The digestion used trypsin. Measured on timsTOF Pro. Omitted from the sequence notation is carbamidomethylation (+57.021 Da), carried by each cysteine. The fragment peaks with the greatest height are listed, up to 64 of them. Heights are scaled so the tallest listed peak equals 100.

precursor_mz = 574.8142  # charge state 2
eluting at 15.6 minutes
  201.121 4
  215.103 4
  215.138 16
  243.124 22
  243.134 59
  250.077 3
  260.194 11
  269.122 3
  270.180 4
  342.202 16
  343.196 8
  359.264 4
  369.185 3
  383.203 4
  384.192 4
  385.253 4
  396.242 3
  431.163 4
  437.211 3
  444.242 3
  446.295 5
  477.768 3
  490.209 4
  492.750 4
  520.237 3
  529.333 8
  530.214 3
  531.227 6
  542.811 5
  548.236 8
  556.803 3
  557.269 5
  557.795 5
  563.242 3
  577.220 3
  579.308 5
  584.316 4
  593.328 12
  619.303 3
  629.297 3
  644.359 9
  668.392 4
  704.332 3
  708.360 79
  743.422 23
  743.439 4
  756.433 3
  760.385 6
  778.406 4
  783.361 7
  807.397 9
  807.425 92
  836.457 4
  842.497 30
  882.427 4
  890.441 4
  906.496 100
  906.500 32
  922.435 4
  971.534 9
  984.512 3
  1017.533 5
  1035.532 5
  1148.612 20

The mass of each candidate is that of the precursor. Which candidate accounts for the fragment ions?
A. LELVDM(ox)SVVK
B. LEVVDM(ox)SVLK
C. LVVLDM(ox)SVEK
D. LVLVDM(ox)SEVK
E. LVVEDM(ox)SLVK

Answer: B (LEVVDM(ox)SVLK). b and y ions matched in the spectrum: 4 for A, 10 for B, 1 for C, 1 for D and 5 for E.

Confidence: very high, 99%
Peak identities: 215.10 is int VD, 215.14 is a2, 243.13 is b2, 260.19 is y2, 342.20 is b3, 359.26 is y3, 446.30 is y4, 529.33 is y5-CH4SO, 542.81 is precursor-CH4SO++, 593.33 is y5, 644.36 is y6-CH4SO, 708.36 is y6, 743.42 is y7-CH4SO, 807.43 is y7, 842.50 is y8-CH4SO, 906.50 is y8, 971.53 is y9-CH4SO, 984.51 is b9-H2O, 1017.53 is y9-H2O, 1035.53 is y9, 1148.61 is precursor